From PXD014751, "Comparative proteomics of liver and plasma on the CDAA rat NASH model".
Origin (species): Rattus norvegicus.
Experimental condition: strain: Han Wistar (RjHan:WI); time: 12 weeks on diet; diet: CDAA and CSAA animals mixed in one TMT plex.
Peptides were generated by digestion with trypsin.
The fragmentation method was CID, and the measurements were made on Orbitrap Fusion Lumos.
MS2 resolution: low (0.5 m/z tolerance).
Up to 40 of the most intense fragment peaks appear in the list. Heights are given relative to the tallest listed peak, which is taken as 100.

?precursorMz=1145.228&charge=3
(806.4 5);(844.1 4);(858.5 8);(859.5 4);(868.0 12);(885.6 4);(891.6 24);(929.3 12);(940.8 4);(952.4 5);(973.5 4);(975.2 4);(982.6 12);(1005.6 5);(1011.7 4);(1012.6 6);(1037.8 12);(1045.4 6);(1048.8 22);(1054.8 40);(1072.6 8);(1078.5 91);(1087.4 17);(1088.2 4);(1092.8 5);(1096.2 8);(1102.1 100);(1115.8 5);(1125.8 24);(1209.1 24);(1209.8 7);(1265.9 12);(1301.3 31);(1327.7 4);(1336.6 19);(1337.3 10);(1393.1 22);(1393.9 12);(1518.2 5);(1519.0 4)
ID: [TMT6plex]-LADDVDLEQVANETHGHVGADLAALC[Carbamidomethyl]SEAAL (prob. 0.50)
Measured neutral mass: 3432.662 Da
Marked peaks:
ion	m/z
b6	858.5
b6 isotope	859.5
b15(2+)	940.8
b26(3+)	982.6
b17(2+)	1037.8
a8	1072.6
b18(2+)	1087.4
b19(2+)	1115.8
b21(2+)	1209.1
b10	1327.7
b24(2+)	1336.6
y26-H2O(2+)	1337.3
b25(2+)	1393.1